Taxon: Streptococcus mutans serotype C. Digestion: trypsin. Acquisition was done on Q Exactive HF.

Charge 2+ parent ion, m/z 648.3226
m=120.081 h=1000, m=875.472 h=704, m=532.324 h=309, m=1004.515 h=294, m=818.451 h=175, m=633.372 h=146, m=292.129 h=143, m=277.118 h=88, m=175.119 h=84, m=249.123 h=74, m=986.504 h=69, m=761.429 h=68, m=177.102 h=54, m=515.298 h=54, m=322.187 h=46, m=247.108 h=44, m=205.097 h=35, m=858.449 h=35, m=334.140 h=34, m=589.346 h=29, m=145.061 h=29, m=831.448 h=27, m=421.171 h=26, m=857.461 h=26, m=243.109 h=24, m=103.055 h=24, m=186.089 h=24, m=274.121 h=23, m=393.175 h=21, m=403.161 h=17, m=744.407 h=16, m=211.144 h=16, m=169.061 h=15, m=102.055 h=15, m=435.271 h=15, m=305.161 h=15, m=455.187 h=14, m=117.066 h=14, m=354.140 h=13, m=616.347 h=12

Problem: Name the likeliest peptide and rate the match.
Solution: SGFEGGQTPLFR
Confidence in the match: confident, 99%

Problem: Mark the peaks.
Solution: Imm-F at 120.081, y8 at 875.472, y4 at 532.324, y9 at 1004.515, y7 at 818.451, y5 at 633.372, b3 at 292.129, int FE at 277.118, y1 at 175.119, int FE-CO at 249.123, y9-H2O at 986.504, y6 at 761.429, int GF-CO at 177.102, y4-NH3 at 515.298, y2 at 322.187, int GF at 205.097, y8-NH3 at 858.449, int GFE at 334.140, b2 at 145.061, b4 at 421.171, y8-H2O at 857.461, int GGQ at 243.109, int GQ at 186.089, b3-H2O at 274.121, a4 at 393.175, b4-H2O at 403.161, y6-NH3 at 744.407, int PL at 211.144, Imm-E at 102.055, y3 at 435.271, y2-NH3 at 305.161, a2 at 117.066, y5-NH3 at 616.347

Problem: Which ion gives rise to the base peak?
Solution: m/z 120.081 = Imm-F; the immonium ion of phenylalanine.

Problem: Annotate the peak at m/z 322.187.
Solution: For m/z 322.187, the assignment is y2: the last 2 residues (FR), charge 1+.

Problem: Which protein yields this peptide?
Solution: Large ribosomal subunit protein uL15 (rplO, Q8DS31), residues 48 to 59.